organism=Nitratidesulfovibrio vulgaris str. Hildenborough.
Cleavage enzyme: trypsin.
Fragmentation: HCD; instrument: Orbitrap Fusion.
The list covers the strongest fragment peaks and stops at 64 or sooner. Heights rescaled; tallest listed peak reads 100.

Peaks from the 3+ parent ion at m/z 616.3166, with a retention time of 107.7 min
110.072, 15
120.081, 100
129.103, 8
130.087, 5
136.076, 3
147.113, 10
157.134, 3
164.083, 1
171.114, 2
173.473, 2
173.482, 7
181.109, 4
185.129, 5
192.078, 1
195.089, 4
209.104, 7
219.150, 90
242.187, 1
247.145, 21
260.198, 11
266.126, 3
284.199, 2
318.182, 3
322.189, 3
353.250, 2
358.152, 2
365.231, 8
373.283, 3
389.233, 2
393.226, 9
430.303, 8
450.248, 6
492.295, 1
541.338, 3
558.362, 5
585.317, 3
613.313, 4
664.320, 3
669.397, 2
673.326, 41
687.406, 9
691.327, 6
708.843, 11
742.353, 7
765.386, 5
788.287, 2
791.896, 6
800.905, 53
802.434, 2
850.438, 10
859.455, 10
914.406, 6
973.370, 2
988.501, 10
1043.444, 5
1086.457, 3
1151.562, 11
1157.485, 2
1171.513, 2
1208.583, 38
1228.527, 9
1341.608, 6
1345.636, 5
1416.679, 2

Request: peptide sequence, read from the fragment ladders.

With a charge of 3+, the precursor at m/z 616.3166 amounts to 1845.928 Da as a neutral molecule.

y series | from C-terminus | start H2O + H+ (19.018):
y1 147.113: +128.095 = K
y2 260.198: +113.085 = L/I
y3 373.283: +113.085 = L/I
y4 430.303: +57.020 = G
y5 558.362: +128.059 = Q
y6 687.406: +129.044 = E
y7 802.434: +115.028 = D
y ion 1151.562: +349.128 = maybe W + Y; order not shown
y ion 1208.583: +57.021 = G
y ion 1345.636: +137.053 = H
y ion 1416.679: +71.043 = A
Going from the last y ion to the whole peptide (MH+): 430.26 = a stretch that the mass alone does not identify

b fragments, read from the N-terminus, starting with one proton (1.007):
b2 247.145: +246.138 = maybe F + V; order not shown
b3 318.182: +71.037 = A
b ion 859.455: +541.273 = a stretch that the mass alone does not identify
b ion 988.501: +129.046 = E

Joining the ladders at b 318.182 and y 1416.679: 113.08 = L/I
Joining the ladders at b 859.455 and y 1151.562: 163.07 = Y
Joining the ladders at b 988.501 and y 802.434: 57.01 = G

Result: {246.138}ALAHGYEGDEQGLLK, incomplete where a mass is shown. L is written for L/I.

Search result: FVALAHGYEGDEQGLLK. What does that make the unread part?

The gap of 246.138 is FV, calculated 246.137.
Calculated mass 1845.926 Da; observed 1845.928 Da.

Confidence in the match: secure
Identified fragments: 110.072 is immonium H | 120.081 is immonium F | 129.103 is y1-18 | 130.087 is y1-17 | 136.076 is immonium Y | 147.113 is y1 | 157.134 is AL-28 internal | 171.114 is VA internal | 181.109 is AH-28 internal | 185.129 is AL internal | 195.089 is HG internal | 209.104 is AH internal | 219.150 is a2 | 242.187 is y2-18 | 247.145 is b2 | 260.198 is y2 | 266.126 is AHG internal | 284.199 is VAL internal | 318.182 is b3 | 322.189 is LAH internal | 358.152 is HGY internal | 373.283 is y3 | 393.226 is ALAH internal | 430.303 is y4 | 541.338 is y5-17 | 558.362 is y5 | 664.320 is y12-18^2+ | 669.397 is y6-18 | 673.326 is y12^2+ | 687.406 is y6 | 708.843 is y13^2+ | 765.386 is y14^2+ | 791.896 is y15-18^2+ | 800.905 is y15^2+ | 802.434 is y7 | 850.438 is y16^2+ | 859.455 is b8 | 988.501 is b9 | 1151.562 is y10 | 1208.583 is y11 | 1345.636 is y12 | 1416.679 is y13